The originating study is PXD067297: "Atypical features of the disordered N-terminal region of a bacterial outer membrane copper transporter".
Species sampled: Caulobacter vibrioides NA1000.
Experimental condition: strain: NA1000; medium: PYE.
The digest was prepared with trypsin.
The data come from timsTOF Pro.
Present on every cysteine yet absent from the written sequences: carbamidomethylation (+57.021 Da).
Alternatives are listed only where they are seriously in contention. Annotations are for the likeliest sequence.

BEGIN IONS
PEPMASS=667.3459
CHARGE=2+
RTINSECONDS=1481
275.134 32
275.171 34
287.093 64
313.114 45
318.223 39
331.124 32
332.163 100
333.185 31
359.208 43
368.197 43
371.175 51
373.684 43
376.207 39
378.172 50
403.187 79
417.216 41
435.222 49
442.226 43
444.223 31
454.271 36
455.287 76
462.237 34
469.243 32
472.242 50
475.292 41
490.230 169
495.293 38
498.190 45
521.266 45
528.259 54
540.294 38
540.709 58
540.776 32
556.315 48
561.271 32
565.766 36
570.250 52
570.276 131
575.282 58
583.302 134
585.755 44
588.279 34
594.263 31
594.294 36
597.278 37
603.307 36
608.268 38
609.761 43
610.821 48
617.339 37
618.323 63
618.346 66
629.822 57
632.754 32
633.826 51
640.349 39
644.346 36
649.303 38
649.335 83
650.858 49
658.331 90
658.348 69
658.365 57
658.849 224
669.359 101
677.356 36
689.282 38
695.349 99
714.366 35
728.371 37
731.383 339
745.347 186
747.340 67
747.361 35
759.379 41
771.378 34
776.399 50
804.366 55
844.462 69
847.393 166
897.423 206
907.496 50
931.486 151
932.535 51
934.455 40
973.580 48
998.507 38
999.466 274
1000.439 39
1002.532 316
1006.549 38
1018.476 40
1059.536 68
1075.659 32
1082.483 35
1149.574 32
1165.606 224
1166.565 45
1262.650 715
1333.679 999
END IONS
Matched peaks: 1333.679 -> precursor; 1262.650 -> y11; 731.383 -> y6; 1002.532 -> y9; 999.466 -> b9-H2O; 1165.606 -> y10; 490.230 -> b5; 931.486 -> y8; 583.302 -> y10^2; 332.163 -> b3; 844.462 -> y7; 658.348 -> precursor-H2O^2; 435.222 -> int YASL; 1000.439 -> b9-NH3; 617.339 -> y5; 454.271 -> y4; 594.294 -> b11^2; 603.307 -> b6; 714.366 -> y6-NH3
Likeliest peptide: APYASLNYHIGK
P(correct): 50%
Close rivals: APYASINYHIGK, probability 50%
Leucine and isoleucine cannot be told apart here.
Neutral mass: 1332.677 Da